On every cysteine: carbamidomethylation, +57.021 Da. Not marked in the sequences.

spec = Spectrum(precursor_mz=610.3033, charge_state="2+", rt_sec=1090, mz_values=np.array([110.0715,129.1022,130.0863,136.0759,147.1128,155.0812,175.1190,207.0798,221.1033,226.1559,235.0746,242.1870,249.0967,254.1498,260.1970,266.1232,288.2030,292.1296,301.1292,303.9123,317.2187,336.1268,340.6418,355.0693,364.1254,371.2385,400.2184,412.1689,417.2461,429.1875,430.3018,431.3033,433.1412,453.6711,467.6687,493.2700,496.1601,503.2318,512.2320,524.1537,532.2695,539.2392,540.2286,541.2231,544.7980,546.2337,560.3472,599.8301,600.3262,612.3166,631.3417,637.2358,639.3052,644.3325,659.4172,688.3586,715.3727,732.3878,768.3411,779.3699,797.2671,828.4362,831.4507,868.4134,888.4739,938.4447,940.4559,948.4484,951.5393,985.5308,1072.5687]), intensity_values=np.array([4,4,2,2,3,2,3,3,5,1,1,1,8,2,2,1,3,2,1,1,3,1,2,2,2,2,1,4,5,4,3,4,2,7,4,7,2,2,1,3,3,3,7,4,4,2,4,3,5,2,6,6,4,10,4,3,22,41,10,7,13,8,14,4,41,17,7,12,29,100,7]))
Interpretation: M[+15.9949]SPGVTVDELR (99%)
Modified residues: oxidation on M1 | Theoretical neutral mass: 1218.5914 Da | Precursor mass error: +0.5 ppm | Explained intensity: 46% | Bonds covered: 10 of 10 | Protein match: Probable N-acetyl-gamma-glutamyl-phosphate reductase, chloroplastic (PPAR00522_LOCUS6612, A0A7S0URU5) | Protein positions: 281-291 | Precursor neutral mass: 1218.592 Da | Order taken from the database: none
Assignments:
  985.5308 y9
  888.4739 y8
  732.3878 y6
  831.4507 y7
  493.2700 y9^2+
  1072.5687 y10
  631.3417 y5
  417.2461 y3
  207.0798 a2
  288.2030 y2
  532.2695 y4
  175.1190 y1
  155.0812 int. PG
  254.1498 int. PGV
  235.0746 b2
  400.2184 y3-NH3

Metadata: This sample is of Polytomella sp. SAG 198.80 origin. The sample: strain: SAG 198.80; material: cells; medium: HAP medium with acetate (1 gC/L); time: exponential growth phase. Enzyme used for proteolysis: trypsin. Which instrument? Q Exactive HF.